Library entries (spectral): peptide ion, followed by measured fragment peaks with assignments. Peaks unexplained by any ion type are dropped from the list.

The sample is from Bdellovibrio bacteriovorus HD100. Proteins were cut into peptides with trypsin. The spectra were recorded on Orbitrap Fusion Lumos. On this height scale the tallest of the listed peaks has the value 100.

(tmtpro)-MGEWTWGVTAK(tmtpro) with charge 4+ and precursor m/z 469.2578
159.09 [55] immonium W
244.11 [10] internal WG
258.15 [4] internal GVT
260.14 [9] internal WT-CO
261.68 [9] y2^2+
270.12 [9] internal WT-H2O
288.13 [7] internal WT
305.21 [21] whole tag
345.16 [5] internal TWG
408.26 [5] a1
436.26 [25] b1
451.32 [100] y1
493.28 [30] b2
505.33 [5] y2-NH3
522.36 [50] y2
594.32 [14] a3
622.32 [48] b3
623.40 [26] y3
762.47 [22] y5-NH3
779.49 [6] y5
808.40 [14] b4
891.44 [7] b5-H2O
909.45 [14] b5
1134.54 [4] b7-H2O
How sure: 0.99

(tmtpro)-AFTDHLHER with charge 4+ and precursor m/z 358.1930
110.07 [27] immonium H
120.08 [86] immonium F
175.12 [16] y1
223.15 [8] internal HL-CO
251.15 [14] internal HL
253.09 [14] internal DH
267.11 [5] internal HE
277.66 [4] y4^2+
304.16 [18] y2
305.21 [49] whole tag
336.13 [10] internal TDH-H2O
346.18 [43] y5^2+
348.26 [30] a1
354.14 [15] internal TDH
376.25 [100] b1
403.70 [15] y6^2+
424.19 [7] y3-NH3
441.22 [65] y3
445.22 [10] y7-H2O^2+
454.22 [19] y7^2+
495.33 [4] a2
518.75 [2] y8-H2O^2+
523.32 [10] b2
537.27 [4] y4-NH3
554.30 [55] y4
691.36 [16] y5
721.38 [2] b4-H2O
789.36 [1] y6-NH3
806.39 [4] y6
907.44 [3] y7
How sure: 0.99

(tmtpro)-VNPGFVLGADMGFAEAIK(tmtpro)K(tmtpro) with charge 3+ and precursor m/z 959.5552
305.21 [27] whole tag
357.18 [7] internal LGAD
376.29 [24] a1
401.22 [10] internal PGFV
404.28 [82] b1
442.31 [11] y2^2+
451.32 [40] y1
490.33 [9] a2
498.86 [7] y3^2+
518.33 [100] b2
534.38 [17] y4^2+
598.90 [9] y5^2+
634.41 [14] y6^2+
672.40 [28] b4
707.95 [8] y7^2+
736.46 [8] y8^2+
736.96 [12] y8^2+ isotope
791.47 [15] a5
801.98 [15] y9^2+
819.46 [57] b5
859.49 [10] y10^2+
883.62 [46] y2
918.53 [55] b6
923.52 [16] y12^2+
953.88 [21] p-NH3^3+
996.71 [20] y3
1031.62 [24] b7
1067.74 [23] y4
1088.64 [9] b8
1159.67 [7] b9
1180.16 [22] y17^2+
1196.78 [13] y5
1237.19 [14] y18^2+
1267.82 [20] y6
1274.70 [20] b10
1462.77 [7] b12
1471.91 [12] y8
1602.95 [8] y9
1846.04 [13] y12
1959.12 [11] y13
How sure: 0.99